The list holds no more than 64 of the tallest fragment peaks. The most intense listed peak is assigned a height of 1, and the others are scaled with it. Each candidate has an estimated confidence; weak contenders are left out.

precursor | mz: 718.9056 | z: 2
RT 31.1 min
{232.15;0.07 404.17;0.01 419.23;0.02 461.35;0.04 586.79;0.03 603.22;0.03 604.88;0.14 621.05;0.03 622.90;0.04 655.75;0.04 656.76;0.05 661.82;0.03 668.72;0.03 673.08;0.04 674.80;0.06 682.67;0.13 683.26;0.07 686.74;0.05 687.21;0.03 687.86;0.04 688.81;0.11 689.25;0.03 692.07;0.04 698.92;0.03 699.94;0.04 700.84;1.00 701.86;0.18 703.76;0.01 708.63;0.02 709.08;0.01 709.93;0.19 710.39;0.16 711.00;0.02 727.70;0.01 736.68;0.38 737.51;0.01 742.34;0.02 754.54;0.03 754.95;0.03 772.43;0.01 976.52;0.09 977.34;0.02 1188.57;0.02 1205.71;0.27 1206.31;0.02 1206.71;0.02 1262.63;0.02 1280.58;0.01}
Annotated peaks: {"y2": 232.15, "y4": 404.17, "y7": 742.34, "y9": 976.52, "b1": 461.35, "b8": 1205.71, "b9": 1262.63, "b8-NH3": 1188.57, "parent-H2O++": 709.93, "y9 isotope": 977.34}
Top candidate: (+304.21)-RPHPLQGDGR
Confidence: 0.95
Modifications: a TMTpro tag on the N-terminus
Elemental formula: C55[13C]7H102N20[15N]2O17
Mass error: -0.2 ppm
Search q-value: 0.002
Neutral mass: 1435.797 Da
Residues the ladder does not order: P2-H3, P4-Q6, G7-D8

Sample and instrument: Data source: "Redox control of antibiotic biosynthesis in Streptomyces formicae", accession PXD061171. Source species: Streptomyces formicae. Experimental condition: material: whole-cell biomass; medium: SFM agar; time: 5 days growth. Digest: trypsin. The instrument was Orbitrap Eclipse, and the fragmentation method was CID. Fragment masses are of low resolution, good to about 0.5 m/z.